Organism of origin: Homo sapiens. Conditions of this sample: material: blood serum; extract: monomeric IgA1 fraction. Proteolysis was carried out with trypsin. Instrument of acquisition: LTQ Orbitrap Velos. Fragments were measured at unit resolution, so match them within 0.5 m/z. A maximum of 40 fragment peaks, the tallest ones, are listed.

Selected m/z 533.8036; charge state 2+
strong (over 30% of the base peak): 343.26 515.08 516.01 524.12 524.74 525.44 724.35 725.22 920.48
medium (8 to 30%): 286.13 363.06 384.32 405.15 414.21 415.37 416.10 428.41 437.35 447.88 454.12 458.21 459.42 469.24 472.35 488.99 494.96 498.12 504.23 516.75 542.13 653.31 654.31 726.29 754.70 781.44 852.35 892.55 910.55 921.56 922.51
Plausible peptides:
#1 REPAAQAPVK (0.99)
Formula: C46H79N15O14
Monoisotopic mass: 1065.5931 Da
Intensity explained: 39%
Bond coverage: 6 of 9
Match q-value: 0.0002
Termini: one end was not made by the enzyme
Marked peaks: b(2)+ at 286.13, y(3)+ at 343.26, y(4)+ at 414.21, b(4)+ at 454.12, precursor-H2O++ at 524.74, b(6)+ at 653.31, b(7)+ at 724.35, b(7)+ iso1 at 725.22, y(8)+ at 781.44, y(9)+ at 910.55, b(9)+ at 920.48, b(9)+ iso1 at 921.56